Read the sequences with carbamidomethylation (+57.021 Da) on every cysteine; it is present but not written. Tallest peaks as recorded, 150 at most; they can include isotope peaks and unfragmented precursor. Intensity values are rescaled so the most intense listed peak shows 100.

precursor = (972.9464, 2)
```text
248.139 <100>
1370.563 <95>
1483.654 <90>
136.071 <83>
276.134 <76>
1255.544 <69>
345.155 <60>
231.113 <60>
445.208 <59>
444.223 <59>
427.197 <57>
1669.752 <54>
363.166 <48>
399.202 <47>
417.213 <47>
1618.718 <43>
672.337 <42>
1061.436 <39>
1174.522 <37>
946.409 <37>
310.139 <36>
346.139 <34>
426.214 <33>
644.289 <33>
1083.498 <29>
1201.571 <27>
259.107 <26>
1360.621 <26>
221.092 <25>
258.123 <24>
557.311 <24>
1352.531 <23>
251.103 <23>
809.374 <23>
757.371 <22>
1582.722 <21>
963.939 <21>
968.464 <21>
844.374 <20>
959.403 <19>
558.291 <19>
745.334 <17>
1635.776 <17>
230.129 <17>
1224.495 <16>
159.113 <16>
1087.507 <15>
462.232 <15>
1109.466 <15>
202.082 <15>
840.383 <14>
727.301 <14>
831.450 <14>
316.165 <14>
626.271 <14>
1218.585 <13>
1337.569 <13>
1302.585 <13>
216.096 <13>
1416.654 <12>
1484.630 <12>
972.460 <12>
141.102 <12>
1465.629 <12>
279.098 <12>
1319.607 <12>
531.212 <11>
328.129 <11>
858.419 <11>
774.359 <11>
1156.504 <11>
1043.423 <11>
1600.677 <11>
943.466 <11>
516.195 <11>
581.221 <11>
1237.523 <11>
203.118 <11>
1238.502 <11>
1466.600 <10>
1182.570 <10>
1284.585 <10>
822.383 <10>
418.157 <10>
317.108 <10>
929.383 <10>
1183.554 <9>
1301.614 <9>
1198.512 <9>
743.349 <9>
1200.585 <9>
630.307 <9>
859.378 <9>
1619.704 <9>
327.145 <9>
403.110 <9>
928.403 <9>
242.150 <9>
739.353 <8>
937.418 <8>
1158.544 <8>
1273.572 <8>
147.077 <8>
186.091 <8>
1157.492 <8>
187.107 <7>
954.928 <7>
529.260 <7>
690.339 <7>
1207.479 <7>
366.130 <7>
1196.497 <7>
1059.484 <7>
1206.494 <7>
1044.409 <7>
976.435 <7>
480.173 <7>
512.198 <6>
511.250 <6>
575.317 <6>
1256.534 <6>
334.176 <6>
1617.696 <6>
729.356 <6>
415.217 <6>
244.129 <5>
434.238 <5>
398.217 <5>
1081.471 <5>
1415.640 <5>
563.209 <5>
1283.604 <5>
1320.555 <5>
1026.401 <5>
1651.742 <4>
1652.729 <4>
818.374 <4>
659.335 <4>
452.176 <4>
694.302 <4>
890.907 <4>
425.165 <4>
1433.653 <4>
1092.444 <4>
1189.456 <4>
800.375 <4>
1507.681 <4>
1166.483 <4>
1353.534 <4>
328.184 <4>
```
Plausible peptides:
  QFSVLDGDDKLTNSDYGA, 99%
Modified residues: none | Molecular formula: C83H125N21O33 | Explained intensity: 58% | Cleavages seen: 15 of 17 | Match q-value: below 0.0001 | From protein: Autophagy-related protein 18 (SMACR_09496, A0A8S8ZIS2) | Protein positions: 458-475 | Organism: Sordaria macrospora | Observed mass: 1943.878 Da | Order not fixed by the main ion series: Q1-F2, T12-N13
Interpreted peaks: [(248.139, "a2"), (1370.563, "y13"), (1483.654, "y14"), (276.134, "b2"), (1255.544, "y12"), (345.155, "b3-18"), (445.208, "b4-17"), (444.223, "b4-18"), (1669.752, "y16"), (363.166, "b3"), (1618.718, "b15-17"), (672.337, "b6-18"), (310.139, "y3"), (346.139, "b3-17"), (1083.498, "y10"), (1201.571, "b11-17"), (259.107, "b2-17"), (221.092, "int. YG"), (258.123, "b2-18"), (557.311, "b5-18"), (251.103, "int. DY-28"), (809.374, "b15-18^2"), (1582.722, "y15"), (963.939, "precursor-18^2"), (968.464, "y9"), (844.374, "b8-18"), (959.403, "b9-18"), (558.291, "b5-17"), (1635.776, "b15"), (159.113, "int. SV-28"), (1087.507, "b10-18"), (462.232, "b4"), (202.082, "int. NS"), (840.383, "y8"), (727.301, "y7"), (316.165, "int. FSV-18"), (1218.585, "b11"), (216.096, "int. TN"), (1416.654, "b13-17"), (1465.629, "y14-18"), (279.098, "int. DY"), (1237.523, "y12-18"), (1238.502, "y12-17"), (1466.600, "y14-17"), (418.157, "int. TNSD"), (317.108, "int. NSD"), (1301.614, "b12-18"), (1198.512, "y11"), (1200.585, "b11-18"), (403.110, "int. DGDD"), (928.403, "b17^2"), (147.077, "y2"), (187.107, "int. SV"), (690.339, "b6"), (366.130, "int. SDY"), (480.173, "int. NSDY"), (512.198, "y5"), (575.317, "b5"), (334.176, "int. FSV"), (729.356, "b7-18"), (415.217, "int. SVLD"), (244.129, "int. DK"), (434.238, "a4"), (1651.742, "y16-18"), (818.374, "b15^2"), (890.907, "b16-18^2"), (425.165, "y4"), (328.184, "int. VLD")]

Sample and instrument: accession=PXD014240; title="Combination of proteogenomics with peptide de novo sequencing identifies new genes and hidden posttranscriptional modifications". Sample from Sordaria macrospora. The sample: strain: R19027 (wild type); genotype: wild type; genome: PRJNA391581; material: mycelium; time: 7 days; medium: BMM liquid medium; method: trypsin digestion, pH 8. Protease used: trypsin.